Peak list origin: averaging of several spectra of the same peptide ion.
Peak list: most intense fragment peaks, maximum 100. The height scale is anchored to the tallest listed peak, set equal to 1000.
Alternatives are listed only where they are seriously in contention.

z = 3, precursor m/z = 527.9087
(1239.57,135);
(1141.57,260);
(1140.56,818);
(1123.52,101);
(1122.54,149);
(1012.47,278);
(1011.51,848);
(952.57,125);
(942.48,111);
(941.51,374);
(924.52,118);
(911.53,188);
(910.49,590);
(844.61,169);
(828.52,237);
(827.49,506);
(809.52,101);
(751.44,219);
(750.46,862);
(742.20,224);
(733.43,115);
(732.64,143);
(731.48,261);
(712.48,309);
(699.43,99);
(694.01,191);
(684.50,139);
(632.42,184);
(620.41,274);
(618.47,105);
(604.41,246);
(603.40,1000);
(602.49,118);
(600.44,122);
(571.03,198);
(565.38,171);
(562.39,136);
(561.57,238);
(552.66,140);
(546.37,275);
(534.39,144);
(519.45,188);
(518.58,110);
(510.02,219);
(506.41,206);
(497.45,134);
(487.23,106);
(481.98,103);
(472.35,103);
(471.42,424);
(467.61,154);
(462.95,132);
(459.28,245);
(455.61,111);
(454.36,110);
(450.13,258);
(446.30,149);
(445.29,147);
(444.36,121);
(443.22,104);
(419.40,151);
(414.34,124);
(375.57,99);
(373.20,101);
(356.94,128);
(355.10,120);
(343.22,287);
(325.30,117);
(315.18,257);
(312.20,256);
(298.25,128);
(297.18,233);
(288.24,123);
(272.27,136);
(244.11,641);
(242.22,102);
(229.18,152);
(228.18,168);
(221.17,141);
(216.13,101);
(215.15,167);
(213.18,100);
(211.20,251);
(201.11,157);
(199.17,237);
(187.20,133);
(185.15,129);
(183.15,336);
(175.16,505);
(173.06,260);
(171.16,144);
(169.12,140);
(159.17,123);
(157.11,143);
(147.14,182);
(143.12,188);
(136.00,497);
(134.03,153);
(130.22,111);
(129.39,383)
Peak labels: y1 175.16, y2 312.20, y3 459.28, y4 546.37, y5 603.40, y6 750.46, y7 910.49, y8 1011.51, y8²⁺ 506.41, y9 1140.56, y9²⁺ 571.03, y10 1239.57, y10²⁺ 620.41, y12²⁺ 684.50, b2 215.15, b3 272.27, b4 343.22, a2 187.20, a3 244.11, a4 315.18, y5+i 604.41, y6+i 751.44, y7+i 911.53, y8+i 1012.47, y9+i 1141.57
Best hit: VN[Deamidated]GAVETC[Carbamidomethyl]FGSFHR [near certain, 99%]
Mods: deamidation on N2 and carbamidomethylation on C8
Molecular formula: C68H100N20O22S
Calculated mass: 1580.7042 Da
Matched intensity: 42%
Bond coverage: 12 of 13
Residues the ladder does not order: V1-N2

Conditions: The biological source of the sample is Zea mays. The fragments were produced by HCD. Low-resolution MS/MS; allow 0.5 m/z on fragment masses.